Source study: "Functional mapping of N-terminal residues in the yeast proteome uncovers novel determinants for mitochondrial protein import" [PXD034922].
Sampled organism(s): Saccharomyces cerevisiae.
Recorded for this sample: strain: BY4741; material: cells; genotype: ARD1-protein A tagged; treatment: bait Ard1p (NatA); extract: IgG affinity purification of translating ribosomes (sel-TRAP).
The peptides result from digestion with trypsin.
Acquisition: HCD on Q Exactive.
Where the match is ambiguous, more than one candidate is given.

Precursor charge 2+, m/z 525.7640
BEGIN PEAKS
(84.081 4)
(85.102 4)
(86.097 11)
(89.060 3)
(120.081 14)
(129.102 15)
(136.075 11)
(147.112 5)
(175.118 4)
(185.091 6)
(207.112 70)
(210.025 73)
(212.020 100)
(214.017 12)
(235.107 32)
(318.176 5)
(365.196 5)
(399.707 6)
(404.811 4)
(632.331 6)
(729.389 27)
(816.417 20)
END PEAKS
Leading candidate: SFSPSNLGNK [99%]
Theoretical neutral mass: 1049.5142 Da; Precursor error: -0.7 ppm; Intensity explained: 52%; Cleavages seen: 5 of 9; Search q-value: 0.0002; From protein: Membrane-anchored lipid-binding protein YSP2 (YSP2, Q06681); Protein positions: 570-579; Species: Saccharomyces cerevisiae; Order taken from the database: S1-F2, S5-L7, G8-N9
Annotated peaks:
147.112: y1
318.176: y3
632.331: y6
729.389: y7
365.196: y7^2
816.417: y8
235.107: b2
129.102: y1-H2O
399.707: y8-H2O^2
207.112: a2
185.091: internal-SP
84.081: imm(K-NH3)
86.097: imm(L/I)
120.081: imm(F)